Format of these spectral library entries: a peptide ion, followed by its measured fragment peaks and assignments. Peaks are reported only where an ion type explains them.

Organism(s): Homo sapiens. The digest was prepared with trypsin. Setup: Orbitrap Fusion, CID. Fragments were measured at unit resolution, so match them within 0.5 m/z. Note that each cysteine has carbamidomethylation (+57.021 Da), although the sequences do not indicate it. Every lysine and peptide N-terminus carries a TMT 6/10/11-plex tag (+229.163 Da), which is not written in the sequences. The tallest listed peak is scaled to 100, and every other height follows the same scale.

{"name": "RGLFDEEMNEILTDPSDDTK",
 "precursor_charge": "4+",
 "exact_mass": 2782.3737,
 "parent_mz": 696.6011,
 "ms2": [[376.3, 32, "y1"], [446.3, 28, "y6^2+"], [477.3, 9, "y2"], [574.3, 8, "y3-H2O"], [689.2, 7, "y4-H2O"], [782.6, 44, "b11^2+"], [839.2, 26, "b12^2+"], [873.5, 18, "y6-H2O"], [889.6, 34, "b13^2+"], [891.4, 13, "y6"], [947.1, 100, "b14^2+"], [1039.1, 9, "b16^2+"]]}
Estimated probability: 99%

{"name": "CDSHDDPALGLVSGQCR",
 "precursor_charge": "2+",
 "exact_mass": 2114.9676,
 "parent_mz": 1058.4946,
 "ms2": [[505.2, 9, "b2"], [592.2, 3, "b3"], [607.1, 4, "y5"], [729.1, 3, "b4"], [844.3, 19, "b5"], [845.2, 2, "b5 M+1"], [876.5, 3, "y8"], [941.3, 3, "b6-H2O"], [959.3, 74, "b6"], [960.3, 6, "b6 M+1"], [1049.5, 4, "p-H2O^2+"], [1140.5, 2, "y11-NH3"], [1157.6, 100, "y11"], [1158.6, 12, "y11 M+1"], [1240.4, 4, "b9"], [1272.6, 18, "y12"], [1387.7, 3, "y13"], [1410.6, 3, "b11"], [1509.6, 3, "b12"], [1611.6, 10, "y15"]]}
Estimated probability: 99%

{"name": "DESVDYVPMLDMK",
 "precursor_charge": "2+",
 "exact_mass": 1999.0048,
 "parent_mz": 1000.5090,
 "ms2": [[376.2, 17, "y1"], [507.2, 39, "y2"], [561.3, 16, "b3"], [775.3, 79, "b5"], [938.4, 44, "b6"], [963.5, 100, "y6"], [964.6, 23, "y6 M+1"], [1037.5, 69, "b7"], [1062.5, 20, "y7"], [1225.6, 78, "y8"], [1340.4, 24, "y9"], [1493.6, 41, "b11"], [1526.7, 18, "y11"]]}
Estimated probability: 99%